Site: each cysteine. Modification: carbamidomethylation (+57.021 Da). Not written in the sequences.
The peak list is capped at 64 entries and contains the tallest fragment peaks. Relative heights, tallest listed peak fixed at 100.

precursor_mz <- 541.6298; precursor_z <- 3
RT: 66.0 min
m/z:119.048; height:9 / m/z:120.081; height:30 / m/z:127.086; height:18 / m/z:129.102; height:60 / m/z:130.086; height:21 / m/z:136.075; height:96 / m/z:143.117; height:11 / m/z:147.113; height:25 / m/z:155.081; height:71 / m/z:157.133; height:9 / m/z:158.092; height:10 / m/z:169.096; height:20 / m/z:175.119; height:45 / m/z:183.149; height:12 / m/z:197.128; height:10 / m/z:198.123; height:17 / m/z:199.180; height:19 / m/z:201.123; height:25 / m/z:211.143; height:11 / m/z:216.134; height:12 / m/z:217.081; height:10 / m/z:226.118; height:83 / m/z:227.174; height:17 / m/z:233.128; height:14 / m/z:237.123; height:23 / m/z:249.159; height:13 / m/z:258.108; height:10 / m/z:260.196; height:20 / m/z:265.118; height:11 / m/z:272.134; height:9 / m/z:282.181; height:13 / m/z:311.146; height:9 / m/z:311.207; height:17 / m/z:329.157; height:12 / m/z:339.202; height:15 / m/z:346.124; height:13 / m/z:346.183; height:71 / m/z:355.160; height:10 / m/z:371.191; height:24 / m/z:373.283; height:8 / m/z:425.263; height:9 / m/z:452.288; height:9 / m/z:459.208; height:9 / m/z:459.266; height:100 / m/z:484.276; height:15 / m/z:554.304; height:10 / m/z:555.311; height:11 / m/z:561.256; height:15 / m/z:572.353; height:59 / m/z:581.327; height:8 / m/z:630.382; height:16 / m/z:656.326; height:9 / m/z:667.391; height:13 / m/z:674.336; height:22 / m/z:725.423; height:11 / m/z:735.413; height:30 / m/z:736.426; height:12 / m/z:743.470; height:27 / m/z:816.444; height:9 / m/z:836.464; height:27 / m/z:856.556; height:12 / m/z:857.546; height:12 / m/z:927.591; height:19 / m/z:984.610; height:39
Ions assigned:
m/z 136.075: imm. Y
m/z 158.092: y1-NH3
m/z 175.119: y1
m/z 198.123: b2-H2O
m/z 216.134: b2
m/z 272.134: y2-NH3
m/z 329.157: y3-NH3
m/z 346.124: int TDE
m/z 346.183: y3
m/z 459.208: int TDEL
m/z 459.266: y4
m/z 561.256: b5
m/z 572.353: y5
m/z 656.326: b6-H2O
m/z 674.336: b6
m/z 735.413: y6
m/z 836.464: y7
Hits:
1) SKTDELITYLIGNR | 0.99
Mass error: +0.0 ppm
Intensity explained: 39%
Backbone bonds with an ion: 9 of 13
Protein match: Protease 3 (ptrA, Q8X6M8)
Location: 305-318
Order not shown by the fragments: S1-K2, T3-E5, G12-N13

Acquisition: This one is from Escherichia coli. Proteins were cut into peptides with trypsin. For these measurements the instrument was Q Exactive and fragmentation was done by HCD.